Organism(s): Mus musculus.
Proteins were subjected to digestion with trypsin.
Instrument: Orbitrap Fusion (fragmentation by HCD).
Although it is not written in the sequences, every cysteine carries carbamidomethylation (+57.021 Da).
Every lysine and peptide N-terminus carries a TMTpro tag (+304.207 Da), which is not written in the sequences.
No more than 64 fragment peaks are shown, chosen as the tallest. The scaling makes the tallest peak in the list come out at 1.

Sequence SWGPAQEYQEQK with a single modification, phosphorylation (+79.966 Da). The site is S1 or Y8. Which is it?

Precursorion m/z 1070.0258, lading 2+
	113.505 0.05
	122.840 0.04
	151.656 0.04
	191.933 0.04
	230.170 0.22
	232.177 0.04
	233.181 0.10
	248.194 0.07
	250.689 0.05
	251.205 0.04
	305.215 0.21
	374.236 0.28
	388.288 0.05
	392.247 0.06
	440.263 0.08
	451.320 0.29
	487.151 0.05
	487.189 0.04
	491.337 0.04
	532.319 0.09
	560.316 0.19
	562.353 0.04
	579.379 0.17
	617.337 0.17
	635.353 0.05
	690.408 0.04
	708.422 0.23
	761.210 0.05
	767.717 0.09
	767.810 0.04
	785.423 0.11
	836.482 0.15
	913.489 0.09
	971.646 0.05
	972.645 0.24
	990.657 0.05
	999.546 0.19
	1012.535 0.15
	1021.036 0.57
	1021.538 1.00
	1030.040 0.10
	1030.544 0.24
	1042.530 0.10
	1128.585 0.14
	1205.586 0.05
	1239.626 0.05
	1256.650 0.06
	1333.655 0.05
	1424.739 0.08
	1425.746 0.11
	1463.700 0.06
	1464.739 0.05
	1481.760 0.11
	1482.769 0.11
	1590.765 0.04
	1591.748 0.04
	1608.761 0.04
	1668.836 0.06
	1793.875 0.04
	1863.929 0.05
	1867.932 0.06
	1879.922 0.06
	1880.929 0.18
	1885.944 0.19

The modification must be on S1, not on Y8, to fit y5 at 999.546, y6 at 1128.585 and y10 at 1481.760. Site: S1. Peptide: S(+79.97)WGPAQEYQEQK.

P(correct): 99%
Explained peaks: 305.215 whole tag, 451.320 y1, 560.316 b2-H3PO4, 562.353 y2-NH3, 579.379 y2, 617.337 b3-H3PO4, 690.408 y3-H2O, 708.422 y3, 785.423 b5-H3PO4, 836.482 y4, 913.489 b6-H3PO4, 999.546 y5, 1021.036 parent-H3PO4(2+), 1021.538 parent-H3PO4(2+)+i, 1042.530 b7-H3PO4, 1128.585 y6, 1205.586 b8-H3PO4, 1239.626 y7-NH3, 1256.650 y7, 1333.655 b9-H3PO4, 1424.739 y9, 1425.746 y9+i, 1464.739 y10-NH3, 1481.760 y10, 1482.769 y10+i, 1590.765 b11-H3PO4